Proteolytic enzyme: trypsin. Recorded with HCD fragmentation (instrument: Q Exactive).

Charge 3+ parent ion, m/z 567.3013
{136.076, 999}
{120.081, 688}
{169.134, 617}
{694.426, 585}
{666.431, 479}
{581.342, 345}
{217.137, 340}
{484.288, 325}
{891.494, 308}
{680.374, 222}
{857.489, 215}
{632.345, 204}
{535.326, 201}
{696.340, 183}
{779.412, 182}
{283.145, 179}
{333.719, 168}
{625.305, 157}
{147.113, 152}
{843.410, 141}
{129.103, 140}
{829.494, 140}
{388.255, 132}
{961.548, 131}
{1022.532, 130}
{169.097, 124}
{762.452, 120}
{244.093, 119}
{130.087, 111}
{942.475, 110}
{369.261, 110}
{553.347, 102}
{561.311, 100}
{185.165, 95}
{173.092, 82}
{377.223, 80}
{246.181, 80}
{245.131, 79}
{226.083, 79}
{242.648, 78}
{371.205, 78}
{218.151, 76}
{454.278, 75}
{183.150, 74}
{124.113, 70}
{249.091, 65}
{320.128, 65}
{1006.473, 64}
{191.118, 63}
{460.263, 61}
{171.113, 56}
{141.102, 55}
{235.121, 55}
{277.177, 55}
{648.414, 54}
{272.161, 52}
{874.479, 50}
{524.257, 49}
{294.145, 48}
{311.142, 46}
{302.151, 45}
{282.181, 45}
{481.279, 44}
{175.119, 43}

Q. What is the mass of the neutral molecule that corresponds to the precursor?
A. 1698.882 Da, found by subtracting 1.00728 from the m/z and multiplying the difference by 3.

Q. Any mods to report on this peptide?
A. Modified: yes (oxidation on M11).

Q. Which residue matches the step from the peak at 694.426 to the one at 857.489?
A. The gap amounts to 163.063; the matching residue is tyrosine (Y) at residue mass 163.063.

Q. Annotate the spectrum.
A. y1 = 147.113; y2 = 246.181; y3 = 377.223; y4 = 524.257; y5 = 625.305; y6 = 696.340; y7 = 843.410; y8 = 1006.473; b3 = 369.261; b4 = 484.288; b4++ = 242.648; b5 = 581.342; b6 = 694.426; b7 = 857.489; y1-H2O = 129.103; y1-NH3 = 130.087; y6-CH4SO = 632.345; y7-CH4SO = 779.412; y8-CH4SO = 942.475; a2 = 185.165; a5 = 553.347; a6 = 666.431; a7 = 829.494; internal-AT = 173.092; internal-TM[+15.9949] = 249.091; internal-YF-CO = 283.145; internal-YF = 311.142; internal-ATM[+15.9949] = 320.128; internal-VRD = 371.205; imm. F = 120.081; imm. Y = 136.076

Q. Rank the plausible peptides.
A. IVRDPIYFATM[+15.9949]MVK
Probability correct: 0.90
Lower-ranked matches: IVRDPIYFATMM[+15.9949]VK, probability 0.10
The fragments leave the site open.

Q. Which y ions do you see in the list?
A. y1, y2, y3, y4, y5, y6, y7 and y8.

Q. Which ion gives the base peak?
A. Peak m/z 136.076 -> imm. Y: the immonium ion of tyrosine.

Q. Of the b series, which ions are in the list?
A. b3, b4, b5, b6 and b7.